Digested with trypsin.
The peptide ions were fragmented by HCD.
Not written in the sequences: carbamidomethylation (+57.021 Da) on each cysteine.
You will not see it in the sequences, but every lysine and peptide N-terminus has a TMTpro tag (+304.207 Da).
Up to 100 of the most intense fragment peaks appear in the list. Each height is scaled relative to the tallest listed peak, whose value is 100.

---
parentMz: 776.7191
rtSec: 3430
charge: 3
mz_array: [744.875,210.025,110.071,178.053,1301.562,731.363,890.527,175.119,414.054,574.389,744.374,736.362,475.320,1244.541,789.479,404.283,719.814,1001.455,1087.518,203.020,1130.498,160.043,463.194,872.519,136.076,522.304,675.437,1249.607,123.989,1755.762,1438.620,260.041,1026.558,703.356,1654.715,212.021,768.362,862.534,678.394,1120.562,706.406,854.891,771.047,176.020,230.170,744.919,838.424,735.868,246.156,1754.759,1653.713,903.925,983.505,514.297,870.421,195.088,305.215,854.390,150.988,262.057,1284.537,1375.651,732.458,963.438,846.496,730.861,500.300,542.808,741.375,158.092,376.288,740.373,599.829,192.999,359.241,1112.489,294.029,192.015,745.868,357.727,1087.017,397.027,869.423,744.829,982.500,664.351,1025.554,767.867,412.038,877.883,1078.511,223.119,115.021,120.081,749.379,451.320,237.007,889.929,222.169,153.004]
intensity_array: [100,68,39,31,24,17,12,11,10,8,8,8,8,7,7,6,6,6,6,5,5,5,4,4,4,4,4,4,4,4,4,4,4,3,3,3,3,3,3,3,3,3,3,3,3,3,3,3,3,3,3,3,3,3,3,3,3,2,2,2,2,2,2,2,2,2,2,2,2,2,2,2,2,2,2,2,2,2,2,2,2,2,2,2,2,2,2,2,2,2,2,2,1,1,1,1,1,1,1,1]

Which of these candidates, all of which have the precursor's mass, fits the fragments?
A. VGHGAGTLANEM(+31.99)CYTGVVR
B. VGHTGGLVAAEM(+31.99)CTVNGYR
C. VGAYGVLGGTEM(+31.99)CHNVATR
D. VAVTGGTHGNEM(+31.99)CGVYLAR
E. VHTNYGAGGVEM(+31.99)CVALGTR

D, namely VAVTGGTHGNEM(+31.99)CGVYLAR.

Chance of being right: 90%
Fragment matches: 175.12 is y1; 246.16 is y2; 359.24 is y3; 522.30 is y4; 678.39 is y6; 838.42 is y7; 1001.46 is y8; 1130.50 is y9; 1244.54 is y10; 1301.56 is y11; 1438.62 is y12; 719.81 is y12^2; 1653.71 is y15; 1754.76 is y16; 877.88 is y16^2; 404.28 is b1; 475.32 is b2; 574.39 is b3; 675.44 is b4; 732.46 is b5; 789.48 is b6; 890.53 is b7; 514.30 is b8^2; 542.81 is b9^2; 599.83 is b10^2; 664.35 is b11^2; 745.87 is b12^2; 854.39 is b14^2; 903.93 is b15^2; 158.09 is y1-17; 1112.49 is y9-18; 1284.54 is y11-17; 872.52 is b7-18; 376.29 is a1; 862.53 is a7; 771.05 is precursor-17^3; 110.07 is Imm-H; 136.08 is Imm-Y; 305.22 is whole tag; 854.89 is b14^2+i; 1654.72 is y15+i; 1755.76 is y16+i